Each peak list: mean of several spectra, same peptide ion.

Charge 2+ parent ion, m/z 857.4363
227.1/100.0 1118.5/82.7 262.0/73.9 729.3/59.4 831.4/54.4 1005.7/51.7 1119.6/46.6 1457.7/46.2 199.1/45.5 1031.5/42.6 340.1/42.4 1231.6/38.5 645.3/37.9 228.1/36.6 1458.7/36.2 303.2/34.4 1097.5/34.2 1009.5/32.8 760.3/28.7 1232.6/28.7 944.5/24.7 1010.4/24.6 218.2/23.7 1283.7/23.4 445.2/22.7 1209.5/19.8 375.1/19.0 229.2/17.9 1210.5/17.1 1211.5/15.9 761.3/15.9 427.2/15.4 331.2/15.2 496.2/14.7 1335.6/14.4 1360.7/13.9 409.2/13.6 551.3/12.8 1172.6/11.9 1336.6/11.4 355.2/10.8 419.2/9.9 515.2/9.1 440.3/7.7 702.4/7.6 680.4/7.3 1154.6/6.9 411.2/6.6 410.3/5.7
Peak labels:
218.2: y2
331.2: y3
445.2: y4
645.3: y6
760.3: y7
831.4: y8
944.5: y9
1031.5: y10
1118.5: y11
1231.6: y12
1360.7: y13
1457.7: y14
729.3: y14 2+
427.2: y4-H2O
761.3: y7 M+1
1119.6: y11 M+1
1232.6: y12 M+1
1458.7: y14 M+1
Peptide call: AGQPELSSLADAENLAK
Assignment confidence: almost certain
Modifications: none
Formula: C72H120N20O28
Theoretical neutral mass: 1712.8581 Da
Bond coverage: 12 of 16

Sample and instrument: The material is from Zea mays. The data were collected using HCD fragmentation. Fragment tolerance: 0.5 m/z.